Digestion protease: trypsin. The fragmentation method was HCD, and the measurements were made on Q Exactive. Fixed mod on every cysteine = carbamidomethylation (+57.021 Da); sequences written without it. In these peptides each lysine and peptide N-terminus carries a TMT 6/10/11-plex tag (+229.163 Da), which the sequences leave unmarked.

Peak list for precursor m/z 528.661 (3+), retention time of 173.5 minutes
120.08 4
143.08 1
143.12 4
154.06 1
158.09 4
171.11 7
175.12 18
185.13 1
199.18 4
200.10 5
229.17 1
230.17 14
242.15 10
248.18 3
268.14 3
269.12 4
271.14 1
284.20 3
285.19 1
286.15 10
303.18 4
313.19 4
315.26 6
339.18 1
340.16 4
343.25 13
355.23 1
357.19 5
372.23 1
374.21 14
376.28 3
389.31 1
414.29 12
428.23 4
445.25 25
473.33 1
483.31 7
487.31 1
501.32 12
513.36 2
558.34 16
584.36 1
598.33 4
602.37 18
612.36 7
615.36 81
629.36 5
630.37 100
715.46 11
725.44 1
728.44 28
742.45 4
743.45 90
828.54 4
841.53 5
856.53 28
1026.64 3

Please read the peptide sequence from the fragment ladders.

The precursor ion at m/z 528.661 carries charge 3+, so its neutral mass is 1582.961 Da.

From a start of water plus a proton (19.018), the y ions read from the C-terminal end:
y1 175.12: +156.10 = R
y2 303.18: +128.06 = Q
y3 374.21: +71.03 = A
y4 445.25: +71.04 = A
y5 558.34: +113.09 = L/I
y6 615.36: +57.02 = G
y7 728.44: +113.08 = L/I
y8 841.53: +113.09 = L/I
The gap from the last y ion to the whole peptide (MH+) is 742.44, which corresponds to a gap, not read here

b series, read from the N-terminus, beginning at a proton (1.007):
b1 343.25: +342.24 = L/I with the terminal +229.16
b2 414.29: +71.04 = A
b3 501.32: +87.03 = S
b4 630.37: +129.05 = E
b5 743.45: +113.08 = L/I
b6 856.53: +113.08 = L/I
b8 1026.64: +170.11 = maybe A + V, or G + L/I; order not shown

Record: peptide LASELLLGLAAQR, matched; mass 1582.961 Da, calculated. These steps cannot tell L from I.

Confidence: almost certain
Ions assigned: b(4)+ = 630.37; b(5)+ = 743.45; y(6)+ = 615.36; b(6)+ = 856.53; y(7)+ = 728.44; y(4)+ = 445.25; a(4)+ = 602.37; y(1)+ = 175.12; y(5)+ = 558.34; y(3)+ = 374.21; cleaved tag = 230.17; b(1)+ = 343.25; b(3)+ = 501.32; b(2)+ = 414.29; a(5)+ = 715.46; y(2)-NH3+ = 286.15; internal GLA = 242.15; internal LG = 171.11; b(4)-H2O+ = 612.36; b(3)-H2O+ = 483.31; a(1)+ = 315.26; y(3)-NH3+ = 357.19; y(8)+ = 841.53; internal AQ = 200.10; y(6)-NH3+ = 598.33; internal GLAA = 313.19; y(2)+ = 303.18; y(4)-NH3+ = 428.23; internal LG-CO = 143.12; y(1)-NH3+ = 158.09; a(6)+ = 828.54; internal LLG = 284.20; b(8)+ = 1026.64; internal LA = 185.13; internal AAQ = 271.14; internal LGLA = 355.23; internal AA = 143.08; b(5)-H2O+ = 725.44; a(3)+ = 473.33